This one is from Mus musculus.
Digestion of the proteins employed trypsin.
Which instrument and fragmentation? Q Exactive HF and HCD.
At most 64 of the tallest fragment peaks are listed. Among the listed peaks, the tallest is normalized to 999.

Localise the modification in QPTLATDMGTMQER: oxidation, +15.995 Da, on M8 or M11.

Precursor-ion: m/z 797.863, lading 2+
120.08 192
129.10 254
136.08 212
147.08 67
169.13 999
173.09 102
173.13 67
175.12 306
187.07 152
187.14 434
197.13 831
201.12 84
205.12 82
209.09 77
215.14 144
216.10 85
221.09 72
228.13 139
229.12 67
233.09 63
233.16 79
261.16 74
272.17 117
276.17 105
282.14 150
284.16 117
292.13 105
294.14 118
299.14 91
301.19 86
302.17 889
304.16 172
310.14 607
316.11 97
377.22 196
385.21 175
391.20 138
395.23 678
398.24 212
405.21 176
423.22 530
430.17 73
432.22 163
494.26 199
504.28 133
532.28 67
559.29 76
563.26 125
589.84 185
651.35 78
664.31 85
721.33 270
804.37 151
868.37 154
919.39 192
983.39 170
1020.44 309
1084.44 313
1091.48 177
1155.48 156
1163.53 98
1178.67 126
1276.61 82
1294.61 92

M8 is the modified position, so the peptide reads QPTLATDM(ox)GTMQER. M8, not M11, is consistent with y4 at 563.26, y5 at 664.31 and y6 at 721.33.

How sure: almost certain
Assigned peaks: 175.12 y1, 209.09 b2-NH3, 304.16 y2, 310.14 b3-NH3, 423.22 b4-NH3, 432.22 y3, 494.26 b5-NH3, 563.26 y4, 664.31 y5, 721.33 y6, 804.37 y7-CH4SO, 868.37 y7, 919.39 y8-CH4SO, 983.39 y8, 1020.44 y9-CH4SO, 1084.44 y9, 1091.48 y10-CH4SO, 1155.48 y10